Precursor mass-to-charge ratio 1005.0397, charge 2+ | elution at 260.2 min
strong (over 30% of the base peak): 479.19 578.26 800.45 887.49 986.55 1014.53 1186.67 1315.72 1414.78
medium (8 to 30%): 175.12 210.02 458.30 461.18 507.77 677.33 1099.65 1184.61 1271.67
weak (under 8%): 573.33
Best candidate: FNSFVVESLVSGAVDALVR, 98%
Mods: none | Theoretical neutral mass: 2008.0629 Da | Residues the ladder does not order: F1-V5, G12-V14, A16-V18
Fragment annotation: 175.12 y1 +R, 458.30 y4 +ALV, 573.33 y5 +D, 800.45 y8 +GAV, 887.49 y9 +S, 986.55 y10 +V, 1099.65 y11 +L, 1186.67 y12 +S, 1315.72 y13 +E, 1414.78 y14 +V, 479.19 b4-NH3, 578.26 b5-NH3, 677.33 b6-NH3

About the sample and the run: Source organism: Pseudomonas putida KT2440. The sample: strain: PaW85 (KT2440 isogenic); material: whole cells; genotype: truA deletion; medium: M9 glucose + casamino acids; time: mid-log phase. The digestion used trypsin. Instrument = LTQ Orbitrap XL.